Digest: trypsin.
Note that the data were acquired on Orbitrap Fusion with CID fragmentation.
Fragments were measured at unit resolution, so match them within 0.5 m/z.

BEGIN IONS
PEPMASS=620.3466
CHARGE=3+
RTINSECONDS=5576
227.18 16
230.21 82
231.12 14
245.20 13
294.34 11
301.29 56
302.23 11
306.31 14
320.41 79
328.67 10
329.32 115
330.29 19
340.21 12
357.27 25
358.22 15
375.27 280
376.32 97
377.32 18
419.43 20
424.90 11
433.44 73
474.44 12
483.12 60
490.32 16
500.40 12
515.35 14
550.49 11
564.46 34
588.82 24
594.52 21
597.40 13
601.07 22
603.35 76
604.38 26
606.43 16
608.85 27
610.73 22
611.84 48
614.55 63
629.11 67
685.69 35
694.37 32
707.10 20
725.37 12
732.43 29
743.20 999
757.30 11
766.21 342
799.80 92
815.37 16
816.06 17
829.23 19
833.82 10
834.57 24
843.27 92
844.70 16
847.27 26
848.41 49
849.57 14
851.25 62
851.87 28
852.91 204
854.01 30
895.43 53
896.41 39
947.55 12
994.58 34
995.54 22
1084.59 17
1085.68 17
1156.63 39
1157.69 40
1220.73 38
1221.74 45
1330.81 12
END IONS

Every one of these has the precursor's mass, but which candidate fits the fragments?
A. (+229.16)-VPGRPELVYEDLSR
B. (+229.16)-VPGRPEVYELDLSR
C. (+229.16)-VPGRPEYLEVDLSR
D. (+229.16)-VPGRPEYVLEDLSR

Candidate B: (+229.16)-VPGRPEVYELDLSR.

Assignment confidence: near certain, 99%
Labelled peaks:
* 301.29 = a1
* 320.41 = b4^2
* 329.32 = b1
* 357.27 = y3-H2O
* 375.27 = y3
* 376.32 = y3 isotope
* 433.44 = b6^2
* 564.46 = b8^2
* 603.35 = y5
* 604.38 = y5 isotope
* 610.73 = y10^2
* 614.55 = precursor-H2O^3
* 629.11 = b9^2
* 685.69 = b10^2
* 732.43 = y6
* 743.20 = b11^2
* 766.21 = y13^2
* 799.80 = b12^2
* 843.27 = b13^2
* 848.41 = b6-NH3
* 849.57 = b6-NH3 isotope
* 895.43 = y7
* 896.41 = y7 isotope
* 994.58 = y8
* 995.54 = y8 isotope
* 1220.73 = y10